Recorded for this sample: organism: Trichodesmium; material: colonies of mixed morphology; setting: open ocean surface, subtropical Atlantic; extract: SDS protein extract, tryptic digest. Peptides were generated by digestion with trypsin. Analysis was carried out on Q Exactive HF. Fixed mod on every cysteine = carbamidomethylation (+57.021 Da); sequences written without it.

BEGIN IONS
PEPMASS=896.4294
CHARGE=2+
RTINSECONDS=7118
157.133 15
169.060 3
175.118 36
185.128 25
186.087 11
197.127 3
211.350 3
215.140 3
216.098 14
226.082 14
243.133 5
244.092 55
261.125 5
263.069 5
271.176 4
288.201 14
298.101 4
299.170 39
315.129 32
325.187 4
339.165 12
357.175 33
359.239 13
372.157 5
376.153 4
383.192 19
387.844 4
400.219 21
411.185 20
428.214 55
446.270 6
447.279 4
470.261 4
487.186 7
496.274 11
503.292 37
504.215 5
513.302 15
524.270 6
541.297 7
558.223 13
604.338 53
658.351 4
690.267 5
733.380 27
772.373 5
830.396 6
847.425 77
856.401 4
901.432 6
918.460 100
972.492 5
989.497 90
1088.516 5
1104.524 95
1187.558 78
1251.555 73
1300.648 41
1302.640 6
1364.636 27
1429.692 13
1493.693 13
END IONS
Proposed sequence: LANELM[Oxidation]DAANETGSAIR 0.99
Modifications: oxidation on M6; Calculated monoisotopic mass: 1790.8469 Da; Error: -1.5 ppm; Share of listed intensity explained: 91%; Bond coverage: 15 of 16; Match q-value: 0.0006; Observed mass: 1790.844 Da; Order not shown by the fragments: L1-A2
Interpreted peaks:
| m/z | ion |
|---|---|
| 175.118 | y1 +R |
| 288.201 | y2 +I |
| 359.239 | y3 +A |
| 446.270 | y4 +S |
| 503.292 | y5 +G |
| 604.338 | y6 +T |
| 733.380 | y7 +E |
| 847.425 | y8 +N |
| 918.460 | y9 +A |
| 989.497 | y10 +A |
| 1104.524 | y11 +D |
| 1251.555 | y12 +M[Oxidation] |
| 1364.636 | y13 +L |
| 1493.693 | y14 +E |
| 185.128 | b2 +LA |
| 299.170 | b3 +N |
| 428.214 | b4 +E |
| 541.297 | b5 +L |
| 830.396 | y8-NH3 |
| 901.432 | y9-NH3 |
| 1187.558 | y12-CH4SO |
| 1300.648 | y13-CH4SO |
| 1429.692 | y14-CH4SO |
| 411.185 | b4-NH3 |
| 524.270 | b5-NH3 |
| 157.133 | a2 |
| 271.176 | a3 |
| 400.219 | a4 |
| 513.302 | a5 |
| 186.087 | internal-AN |
| 215.140 | internal-EL-CO |
| 216.098 | internal-GSA |
| 226.082 | internal-NE-H2O |
| 243.133 | internal-EL |
| 244.092 | internal-NE |
| 261.125 | internal-LM[Oxidation] |
| 263.069 | internal-M[Oxidation]D |
| 315.129 | internal-ANE |
| 339.165 | internal-NEL-H2O |
| 357.175 | internal-NEL |
| 376.153 | internal-LM[Oxidation]D |